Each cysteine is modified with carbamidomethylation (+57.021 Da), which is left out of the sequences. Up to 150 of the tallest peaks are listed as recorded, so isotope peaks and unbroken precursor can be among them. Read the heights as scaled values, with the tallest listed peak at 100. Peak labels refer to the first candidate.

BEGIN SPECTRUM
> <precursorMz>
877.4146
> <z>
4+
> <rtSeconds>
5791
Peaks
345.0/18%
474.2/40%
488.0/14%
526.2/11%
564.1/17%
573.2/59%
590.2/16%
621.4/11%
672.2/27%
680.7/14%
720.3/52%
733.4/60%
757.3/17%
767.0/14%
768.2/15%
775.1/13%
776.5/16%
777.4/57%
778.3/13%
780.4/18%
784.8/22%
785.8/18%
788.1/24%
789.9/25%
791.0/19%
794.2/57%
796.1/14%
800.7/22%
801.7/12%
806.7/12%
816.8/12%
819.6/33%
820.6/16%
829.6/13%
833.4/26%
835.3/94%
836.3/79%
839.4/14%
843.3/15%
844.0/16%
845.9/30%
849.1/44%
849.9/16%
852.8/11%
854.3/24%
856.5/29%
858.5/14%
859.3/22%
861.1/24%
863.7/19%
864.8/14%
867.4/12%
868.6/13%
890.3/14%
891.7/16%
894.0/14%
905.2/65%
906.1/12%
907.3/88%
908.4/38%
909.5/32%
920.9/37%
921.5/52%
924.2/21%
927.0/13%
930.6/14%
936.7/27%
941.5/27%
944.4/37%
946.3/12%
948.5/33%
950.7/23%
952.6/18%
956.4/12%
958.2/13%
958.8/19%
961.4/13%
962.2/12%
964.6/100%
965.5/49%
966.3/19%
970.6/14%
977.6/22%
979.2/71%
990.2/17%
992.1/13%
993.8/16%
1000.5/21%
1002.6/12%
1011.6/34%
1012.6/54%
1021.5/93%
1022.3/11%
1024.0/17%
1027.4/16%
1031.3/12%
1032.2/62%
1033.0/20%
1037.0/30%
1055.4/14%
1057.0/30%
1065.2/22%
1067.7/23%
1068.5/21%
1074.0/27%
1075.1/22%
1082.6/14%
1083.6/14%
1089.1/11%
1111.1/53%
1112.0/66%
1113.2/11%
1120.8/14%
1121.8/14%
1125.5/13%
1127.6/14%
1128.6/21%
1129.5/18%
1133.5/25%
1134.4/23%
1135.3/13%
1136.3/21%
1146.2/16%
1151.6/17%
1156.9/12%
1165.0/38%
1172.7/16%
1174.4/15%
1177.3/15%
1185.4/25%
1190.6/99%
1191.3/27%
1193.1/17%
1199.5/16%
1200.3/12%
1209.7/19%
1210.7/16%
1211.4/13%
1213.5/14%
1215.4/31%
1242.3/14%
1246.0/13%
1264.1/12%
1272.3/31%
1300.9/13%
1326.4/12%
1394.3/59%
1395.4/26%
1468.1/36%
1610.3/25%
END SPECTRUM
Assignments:
m/z 345.0: y3
m/z 474.2: y4
m/z 573.2: y5
m/z 720.3: y6
m/z 835.3: y7
m/z 1127.6: y9
m/z 921.5: y16^2
m/z 1021.5: y18^2
m/z 1057.0: y19^2
m/z 905.2: y24^3
m/z 794.2: b6
m/z 907.3: b7
m/z 1133.5: b19^2
m/z 1190.6: b21^2
m/z 1272.3: b22^2
m/z 1394.3: b24^2
m/z 1468.1: b25^2
m/z 1610.3: b28^2
m/z 946.3: y8-H2O
m/z 890.3: b7-NH3
m/z 908.4: b7 13C
Match: IEFEQFLPMMQAISN[+0.9840]NKDQGGYEDFVEGLR, probability 45%; alternatively IEFEQFLPMMQAISNNKDQ[+0.9840]GGYEDFVEGLR, probability 25%; alternatively IEFEQFLPMMQAISNN[+0.9840]KDQGGYEDFVEGLR, probability 20%
Observed mass: 3505.629 Da

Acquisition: For digestion, trypsin was used. Spectra were acquired by CID fragmentation. The fragment scans are low resolution (about ±0.5 m/z).